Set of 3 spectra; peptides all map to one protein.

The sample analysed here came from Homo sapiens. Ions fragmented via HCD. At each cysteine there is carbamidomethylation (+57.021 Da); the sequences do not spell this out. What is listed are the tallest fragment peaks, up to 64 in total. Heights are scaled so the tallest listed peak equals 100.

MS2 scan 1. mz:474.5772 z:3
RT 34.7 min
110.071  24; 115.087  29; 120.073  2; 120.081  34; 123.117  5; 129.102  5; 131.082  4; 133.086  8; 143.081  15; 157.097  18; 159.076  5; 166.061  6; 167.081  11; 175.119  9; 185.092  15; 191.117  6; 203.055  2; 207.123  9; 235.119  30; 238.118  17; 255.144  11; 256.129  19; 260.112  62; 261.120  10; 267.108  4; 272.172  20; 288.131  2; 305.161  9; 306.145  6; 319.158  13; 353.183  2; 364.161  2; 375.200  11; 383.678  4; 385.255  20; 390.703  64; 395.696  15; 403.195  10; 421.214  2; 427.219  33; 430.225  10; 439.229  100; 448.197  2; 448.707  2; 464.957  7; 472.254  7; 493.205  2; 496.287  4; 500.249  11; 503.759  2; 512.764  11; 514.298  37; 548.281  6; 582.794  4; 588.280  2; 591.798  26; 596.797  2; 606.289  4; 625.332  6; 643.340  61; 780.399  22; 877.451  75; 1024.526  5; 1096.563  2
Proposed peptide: AAPSAFPHQ(deam)ELPR (0.99)
Matched peaks: 110.071: imm. H | 115.087: a2 | 120.081: imm. F | 131.082: internal SA-28 | 143.081: b2 | 157.097: internal PS-28 | 159.076: internal SA | 167.081: internal PS-18 | 175.119: y1 | 185.092: internal PS | 207.123: internal PH-28 | 235.119: internal PH | 238.118: internal APS-18 | 255.144: y2-17 | 256.129: internal APS | 267.108: internal HQ(deam) | 272.172: y2 | 288.131: internal SAF-18 | 306.145: internal SAF | 364.161: internal PHQ(deam) | 385.255: y3 | 390.703: y6^2 | 403.195: internal PSAF | 427.219: y11^3 | 430.225: y7-18^2 | 439.229: y7^2 | 493.205: internal PHQ(deam)E | 496.287: y4-18 | 500.249: internal PSAFP | 503.759: y8-18^2 | 512.764: y8^2 | 514.298: y4 | 548.281: y9^2 | 582.794: y10-18^2 | 591.798: y10^2 | 606.289: internal PHQ(deam)EL | 625.332: y5-18 | 643.340: y5 | 780.399: y6 | 877.451: y7 | 1024.526: y8

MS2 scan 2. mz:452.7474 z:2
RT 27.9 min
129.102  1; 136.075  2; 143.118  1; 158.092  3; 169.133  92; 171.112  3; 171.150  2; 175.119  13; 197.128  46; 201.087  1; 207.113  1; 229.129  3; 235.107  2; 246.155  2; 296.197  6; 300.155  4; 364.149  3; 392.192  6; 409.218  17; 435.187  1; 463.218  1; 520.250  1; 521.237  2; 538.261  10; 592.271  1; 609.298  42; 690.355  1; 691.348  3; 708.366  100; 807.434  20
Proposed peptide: PVVAEYAR (0.99)
Matched peaks: 136.075: imm. Y | 143.118: internal VA-28 | 158.092: y1-17 | 169.133: a2 | 171.112: internal VA | 175.119: y1 | 197.128: b2 | 201.087: internal AE | 207.113: internal YA-28 | 229.129: y2-17 | 235.107: internal YA | 246.155: y2 | 296.197: b3 | 300.155: internal VAE | 364.149: internal AEY | 392.192: y3-17 | 409.218: y3 | 435.187: internal AEYA | 463.218: internal VAEY | 520.250: y4-18 | 521.237: y4-17 | 538.261: y4 | 592.271: y5-17 | 609.298: y5 | 690.355: y6-18 | 708.366: y6 | 807.434: y7

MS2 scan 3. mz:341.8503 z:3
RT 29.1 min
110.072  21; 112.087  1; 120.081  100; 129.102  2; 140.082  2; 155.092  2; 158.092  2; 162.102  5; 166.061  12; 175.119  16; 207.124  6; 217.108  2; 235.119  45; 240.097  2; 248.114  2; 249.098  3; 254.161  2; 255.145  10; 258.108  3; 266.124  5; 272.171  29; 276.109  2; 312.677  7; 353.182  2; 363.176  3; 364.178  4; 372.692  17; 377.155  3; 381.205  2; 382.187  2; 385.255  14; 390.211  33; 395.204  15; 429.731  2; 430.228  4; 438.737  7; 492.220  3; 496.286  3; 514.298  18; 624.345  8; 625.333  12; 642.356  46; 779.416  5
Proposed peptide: FPHQELPR (0.99)
Matched peaks: 110.072: imm. H | 112.087: imm. R-17 | 120.081: imm. F | 158.092: y1-17 | 175.119: y1 | 207.124: internal PH-28 | 235.119: internal PH | 240.097: internal QE-18 | 254.161: y2-18 | 255.145: y2-17 | 258.108: internal QE | 266.124: internal HQ | 272.171: y2 | 312.677: y5-18^2 | 363.176: internal PHQ | 364.178: b3-18 | 381.205: y6-18^2 | 382.187: b3 | 385.255: y3 | 390.211: y6^2 | 429.731: y7-18^2 | 430.228: y7-17^2 | 438.737: y7^2 | 492.220: internal PHQE | 496.286: y4-18 | 514.298: y4 | 624.345: y5-18 | 625.333: y5-17 | 642.356: y5 | 779.416: y6

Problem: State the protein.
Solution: Lck-interacting transmembrane adapter 1 (LIME1, Q9H400).

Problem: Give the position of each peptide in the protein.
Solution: AAPSAFPHQELPR (115-127), FPHQELPR (120-127), PVVAEYAR (162-169).

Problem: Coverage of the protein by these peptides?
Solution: The peptides cover 21 of the 295 residues, i.e. 7%.